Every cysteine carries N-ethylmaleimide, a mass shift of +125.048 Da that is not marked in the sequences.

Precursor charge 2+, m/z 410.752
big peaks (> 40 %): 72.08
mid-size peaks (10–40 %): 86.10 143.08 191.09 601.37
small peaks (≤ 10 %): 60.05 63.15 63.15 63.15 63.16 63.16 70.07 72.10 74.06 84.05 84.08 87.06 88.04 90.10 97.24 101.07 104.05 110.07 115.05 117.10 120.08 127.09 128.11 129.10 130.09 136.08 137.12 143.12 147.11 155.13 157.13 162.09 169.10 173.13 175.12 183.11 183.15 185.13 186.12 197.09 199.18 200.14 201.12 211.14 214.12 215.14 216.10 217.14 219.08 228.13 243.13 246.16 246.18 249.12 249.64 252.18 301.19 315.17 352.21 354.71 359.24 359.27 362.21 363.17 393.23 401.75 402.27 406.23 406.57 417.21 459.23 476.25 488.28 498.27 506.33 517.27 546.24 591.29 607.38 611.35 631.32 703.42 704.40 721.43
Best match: VNTFIVK, secure
Modified residues: none
Molecular formula: C39H65N9O10
Backbone bonds with an ion: 6 of 6
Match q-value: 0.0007
Source protein: Eukaryotic translation initiation factor 5 (eIF5, Q9VXK6)
Position in protein: 138-144
Species: Drosophila melanogaster
Precursor neutral mass: 819.489 Da
Peak labels: 72.08 = Imm-V, 86.10 = Imm-L/I, 147.11 = y(1), 721.43 = y(6), 607.38 = y(5), 246.18 = y(2), 214.12 = b(2), 197.09 = b(2)-NH3, 129.10 = y(1)-H2O, 120.08 = Imm-F, 130.09 = y(1)-NH3, 359.27 = y(3), 363.17 = internal-NTF, 704.40 = y(6)-NH3, 362.21 = internal-TFI, 506.33 = y(4), 84.08 = Imm-K-NH3, 74.06 = Imm-T, 186.12 = a(2), 249.12 = internal-TF, 87.06 = Imm-N, 476.25 = internal-NTFI, 703.42 = y(6)-H2O, 401.75 = precursor-H2O²⁺, 216.10 = internal-NT, 352.21 = y(6)-H2O²⁺, 315.17 = b(3)

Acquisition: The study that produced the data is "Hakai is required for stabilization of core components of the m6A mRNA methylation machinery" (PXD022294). This one is from Drosophila melanogaster. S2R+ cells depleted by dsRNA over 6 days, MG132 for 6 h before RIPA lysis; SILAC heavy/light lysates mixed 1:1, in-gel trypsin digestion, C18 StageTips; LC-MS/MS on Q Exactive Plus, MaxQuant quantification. Digested with trypsin. The fragmentation method was HCD, and the measurements were made on Q Exactive Plus.